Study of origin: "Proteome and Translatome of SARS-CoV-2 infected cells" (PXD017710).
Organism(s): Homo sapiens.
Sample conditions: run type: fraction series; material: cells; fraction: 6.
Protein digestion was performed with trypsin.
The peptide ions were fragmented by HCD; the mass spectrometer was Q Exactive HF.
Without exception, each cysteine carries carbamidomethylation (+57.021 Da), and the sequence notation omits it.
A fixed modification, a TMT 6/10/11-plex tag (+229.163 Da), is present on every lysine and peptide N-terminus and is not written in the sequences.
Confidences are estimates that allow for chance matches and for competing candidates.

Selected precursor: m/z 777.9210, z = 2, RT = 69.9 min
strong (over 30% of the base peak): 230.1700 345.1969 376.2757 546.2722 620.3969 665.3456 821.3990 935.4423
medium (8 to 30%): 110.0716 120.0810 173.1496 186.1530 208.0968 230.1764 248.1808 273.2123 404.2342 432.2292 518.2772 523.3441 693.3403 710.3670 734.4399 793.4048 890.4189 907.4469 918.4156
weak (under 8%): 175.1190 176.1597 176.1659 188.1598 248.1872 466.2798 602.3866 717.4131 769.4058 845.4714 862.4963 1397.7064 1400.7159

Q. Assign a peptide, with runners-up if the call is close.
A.
- DSNFQNPFK (confidence 99%)

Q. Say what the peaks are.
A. immonium F = 120.0810, whole tag = 230.1700, b1 = 345.1969, y1 = 376.2757, a2 = 404.2342, b2 = 432.2292, a3 = 518.2772, y2 = 523.3441, b3 = 546.2722, y3-H2O = 602.3866, y3 = 620.3969, a4 = 665.3456, b4 = 693.3403, y4-NH3 = 717.4131, y4 = 734.4399, precursor-NH3 2+ = 769.4058, a5 = 793.4048, b5 = 821.3990, y5-NH3 = 845.4714, y5 = 862.4963, a6 = 907.4469, b6-NH3 = 918.4156, b6 = 935.4423